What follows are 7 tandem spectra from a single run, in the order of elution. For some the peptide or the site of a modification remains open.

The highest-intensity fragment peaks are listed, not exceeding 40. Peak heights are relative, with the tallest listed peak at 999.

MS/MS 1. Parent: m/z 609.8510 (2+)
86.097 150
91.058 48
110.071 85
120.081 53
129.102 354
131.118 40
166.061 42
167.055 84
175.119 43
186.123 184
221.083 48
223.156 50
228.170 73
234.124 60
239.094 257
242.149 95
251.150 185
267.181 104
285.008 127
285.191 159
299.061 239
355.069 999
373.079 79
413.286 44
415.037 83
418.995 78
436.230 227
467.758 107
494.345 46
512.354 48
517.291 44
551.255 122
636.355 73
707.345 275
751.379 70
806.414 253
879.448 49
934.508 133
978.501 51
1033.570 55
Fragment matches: 175.119 is y1, 707.345 is y6, 512.354 is b5, 285.191 is b6(2+), 494.345 is b5-H2O, 86.097 is immonium L/I, 120.081 is immonium F
Call: KIAKAGQEFAR
Chance of being right: 90%

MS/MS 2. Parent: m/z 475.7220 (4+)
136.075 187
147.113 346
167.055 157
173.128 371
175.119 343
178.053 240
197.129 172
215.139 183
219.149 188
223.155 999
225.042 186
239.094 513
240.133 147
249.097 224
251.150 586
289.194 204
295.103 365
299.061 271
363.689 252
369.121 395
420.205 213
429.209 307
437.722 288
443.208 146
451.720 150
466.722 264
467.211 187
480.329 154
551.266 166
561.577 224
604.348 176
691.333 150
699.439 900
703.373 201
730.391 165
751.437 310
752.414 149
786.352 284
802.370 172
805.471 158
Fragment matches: 175.119 is y1, 786.352 is y13(2+), 363.689 is y6-H2O(2+), 173.128 is a2
Call: LSQAC[+57.0215]MRGHDFHEGVR
Chance of being right: 60%

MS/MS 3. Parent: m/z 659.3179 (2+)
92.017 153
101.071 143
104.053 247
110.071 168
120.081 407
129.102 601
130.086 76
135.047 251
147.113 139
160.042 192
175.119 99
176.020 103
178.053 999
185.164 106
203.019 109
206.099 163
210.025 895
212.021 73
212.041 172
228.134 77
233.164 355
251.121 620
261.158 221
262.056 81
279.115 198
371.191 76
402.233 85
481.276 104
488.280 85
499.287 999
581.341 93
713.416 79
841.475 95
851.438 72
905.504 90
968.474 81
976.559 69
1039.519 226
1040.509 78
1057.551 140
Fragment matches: 147.113 is y1, 261.158 is y2, 488.280 is y4, 968.474 is y8, 1039.519 is y9, 279.115 is b2, 129.102 is y1-H2O, 130.086 is y1-NH3, 251.121 is a2, 104.053 is immonium M, 110.071 is immonium H, 120.081 is immonium F
Call: MFADDLHNLNK
Chance of being right: 99%

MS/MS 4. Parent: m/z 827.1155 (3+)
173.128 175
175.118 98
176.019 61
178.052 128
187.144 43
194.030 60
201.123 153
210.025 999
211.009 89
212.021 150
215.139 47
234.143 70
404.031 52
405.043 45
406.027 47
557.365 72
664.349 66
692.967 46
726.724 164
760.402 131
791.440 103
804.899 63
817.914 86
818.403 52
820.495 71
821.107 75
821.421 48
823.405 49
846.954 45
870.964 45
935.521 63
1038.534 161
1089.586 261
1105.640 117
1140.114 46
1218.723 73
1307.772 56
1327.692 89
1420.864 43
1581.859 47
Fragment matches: 175.118 is y1, 820.495 is y6, 935.521 is y7, 1105.640 is y9, 1218.723 is y10, 1581.859 is y13, 791.440 is y13(2+), 1089.586 is y18(2+), 726.724 is y18(3+), 1140.114 is y19(2+), 201.123 is b2, 846.954 is y14-NH3(2+), 821.421 is b15-H2O(2+), 173.128 is a2, 821.107 is p-H2O(3+)
Call: SITPNEKQPEHLGLDQYIIKR
Chance of being right: 90%

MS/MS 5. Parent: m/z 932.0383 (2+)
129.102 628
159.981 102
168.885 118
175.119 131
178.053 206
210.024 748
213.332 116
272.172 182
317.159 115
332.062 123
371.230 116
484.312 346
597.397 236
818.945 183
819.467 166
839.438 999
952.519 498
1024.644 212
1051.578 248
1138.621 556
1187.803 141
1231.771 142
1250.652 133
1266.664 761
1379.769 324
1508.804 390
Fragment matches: 175.119 is y1, 272.172 is y2, 839.438 is y7, 952.519 is y8, 1051.578 is y9, 1138.621 is y10, 1266.664 is y11, 1379.769 is y12, 1508.804 is y13, 818.945 is y14(2+), 484.312 is b4, 597.397 is b5, 1024.644 is b9, 371.230 is int(LKE)
Call: LLKEIQSVLPENQVPR
Chance of being right: 99%

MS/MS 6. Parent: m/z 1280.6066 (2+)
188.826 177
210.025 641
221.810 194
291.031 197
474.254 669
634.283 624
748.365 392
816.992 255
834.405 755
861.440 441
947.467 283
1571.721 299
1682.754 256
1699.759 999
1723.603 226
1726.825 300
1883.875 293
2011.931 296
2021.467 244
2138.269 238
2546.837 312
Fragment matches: 474.254 is y4, 634.283 is y5, 834.405 is y7, 1571.721 is y13, 1699.759 is y14, 1883.875 is y16, 2011.931 is y17, 748.365 is b7, 861.440 is b8, 1726.825 is b15, 1682.754 is y14-NH3
Call: AGKYEQAIQC[+57.0215]YTEAISLC[+57.0215]PTEK
Chance of being right: 90%

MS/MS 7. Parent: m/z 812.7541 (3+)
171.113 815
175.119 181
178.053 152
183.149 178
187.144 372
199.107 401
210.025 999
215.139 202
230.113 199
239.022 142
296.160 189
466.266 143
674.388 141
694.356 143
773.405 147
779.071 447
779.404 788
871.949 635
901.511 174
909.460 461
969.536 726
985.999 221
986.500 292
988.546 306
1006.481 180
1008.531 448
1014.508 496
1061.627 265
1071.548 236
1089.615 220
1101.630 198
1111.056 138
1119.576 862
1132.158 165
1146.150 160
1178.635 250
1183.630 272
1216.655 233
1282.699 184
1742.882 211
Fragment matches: 674.388 is y5, 901.511 is y7, 988.546 is y8, 1101.630 is y9, 1216.655 is y10, 1742.882 is y15, 871.949 is y15(2+), 985.999 is y17(2+), 1014.508 is y18(2+), 1119.576 is y20(2+), 779.071 is y21(3+), 199.107 is b2, 296.160 is b3, 466.266 is b5, 694.356 is b7, 1111.056 is y20-NH3(2+), 773.405 is b8-H2O, 171.113 is a2, 779.404 is y21(3+) M+1, 986.500 is y17(2+) M+1
Call: TPPLGPMPNSDIDLSNLERLEK
Chance of being right: 90%

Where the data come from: The study covers Homo sapiens and Mus musculus. Cleavage enzyme: trypsin. Analysis was carried out on Q Exactive.